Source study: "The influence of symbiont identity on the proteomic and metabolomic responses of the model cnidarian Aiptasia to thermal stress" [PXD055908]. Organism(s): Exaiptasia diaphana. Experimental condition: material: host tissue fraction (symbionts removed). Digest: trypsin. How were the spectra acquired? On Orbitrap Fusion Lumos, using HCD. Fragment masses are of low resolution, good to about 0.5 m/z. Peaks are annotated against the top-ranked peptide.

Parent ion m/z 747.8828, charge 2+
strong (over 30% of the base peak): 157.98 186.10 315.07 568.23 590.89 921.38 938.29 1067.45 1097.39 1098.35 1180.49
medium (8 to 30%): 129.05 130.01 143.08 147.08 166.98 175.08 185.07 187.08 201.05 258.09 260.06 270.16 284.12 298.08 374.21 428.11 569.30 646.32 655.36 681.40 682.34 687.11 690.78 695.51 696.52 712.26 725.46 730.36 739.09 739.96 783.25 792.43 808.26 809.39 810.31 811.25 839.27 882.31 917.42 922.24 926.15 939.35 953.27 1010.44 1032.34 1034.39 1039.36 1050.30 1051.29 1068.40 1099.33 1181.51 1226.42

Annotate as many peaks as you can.
y1-18 = 129.05 | y1 = 147.08 | a2 = 157.98 | b2 = 186.10 | y2 = 260.06 | b3-17 = 298.08 | b3 = 315.07 | y3 = 374.21 | b4 = 428.11 | y4 = 568.23 | y4 13C = 569.30 | y9^2+ = 590.89 | y10^2+ = 655.36 | y5 = 681.40 | y5 13C = 682.34 | y11^2+ = 690.78 | p-18^2+ = 739.09 | y6 = 810.31 | y7-17 = 921.38 | y7-17 13C = 922.24 | y7 = 938.29 | y7 13C = 939.35 | y8 = 1067.45 | y8 13C = 1068.40 | y9 = 1180.49 | y9 13C = 1181.51

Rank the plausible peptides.
NAELEQEIH(+57.02)NLK (prob. 0.90)

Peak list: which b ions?
b2, b3 and b4.